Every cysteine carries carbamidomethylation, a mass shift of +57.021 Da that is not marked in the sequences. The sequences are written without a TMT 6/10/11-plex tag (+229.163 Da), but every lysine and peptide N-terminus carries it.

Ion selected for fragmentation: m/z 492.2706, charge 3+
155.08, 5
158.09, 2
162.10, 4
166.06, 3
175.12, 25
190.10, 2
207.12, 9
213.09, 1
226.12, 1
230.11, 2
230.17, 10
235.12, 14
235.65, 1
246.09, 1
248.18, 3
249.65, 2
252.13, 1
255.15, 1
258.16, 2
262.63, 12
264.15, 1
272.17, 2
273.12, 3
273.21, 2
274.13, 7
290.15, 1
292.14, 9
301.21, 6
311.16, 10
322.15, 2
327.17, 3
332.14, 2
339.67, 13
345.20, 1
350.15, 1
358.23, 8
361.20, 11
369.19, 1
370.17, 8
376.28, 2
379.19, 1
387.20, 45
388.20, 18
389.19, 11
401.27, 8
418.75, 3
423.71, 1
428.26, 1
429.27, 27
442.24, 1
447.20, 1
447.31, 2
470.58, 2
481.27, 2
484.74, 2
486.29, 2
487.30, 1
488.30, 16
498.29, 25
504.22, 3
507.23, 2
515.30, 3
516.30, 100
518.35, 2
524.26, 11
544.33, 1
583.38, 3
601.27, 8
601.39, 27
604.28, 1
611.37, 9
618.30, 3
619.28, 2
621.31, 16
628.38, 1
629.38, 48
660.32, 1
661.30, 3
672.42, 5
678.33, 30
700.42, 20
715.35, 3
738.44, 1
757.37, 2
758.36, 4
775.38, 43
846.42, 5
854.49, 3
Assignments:
155.08	PG internal
158.09	y1-NH3
175.12	y1
207.12	PH-CO internal
213.09	PD internal
226.12	APG internal
230.17	tag ion
235.12	PH internal
252.13	PGP internal
262.63	y4²⁺
273.12	y2-NH3
273.21	a1
290.15	y2
292.14	GPH internal
301.21	b1
311.16	y5²⁺
339.67	y6²⁺
350.15	HPD internal
358.23	b2
369.19	y3-H2O
370.17	y3-NH3
379.19	y7-H2O²⁺
387.20	y3
388.20	y7²⁺
389.19	PGPH internal
401.27	a3
423.71	y8²⁺
429.27	b3
447.20	PHPD internal
488.30	a4
498.29	b4-H2O
507.23	y4-NH3
516.30	b4
524.26	y4
601.27	PGPHPD internal
601.39	a5
604.28	y5-NH3
611.37	b5-H2O
621.31	y5
629.38	b5
660.32	y6-H2O
661.30	y6-NH3
672.42	a6
678.33	y6
700.42	b6
757.37	y7-H2O
758.36	y7-NH3
775.38	y7
846.42	y8
854.49	b8
Putative peptide: AGASLAPGPHPDR
Reliability: very high
Modified residues: only the fixed ones
Matched intensity: 88%
Protein's organism: Rattus norvegicus

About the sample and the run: The material is from Rattus norvegicus. Sample details: material: whole brain. For digestion, trypsin was used. The peptide ions were fragmented by HCD; the mass spectrometer was Orbitrap Fusion.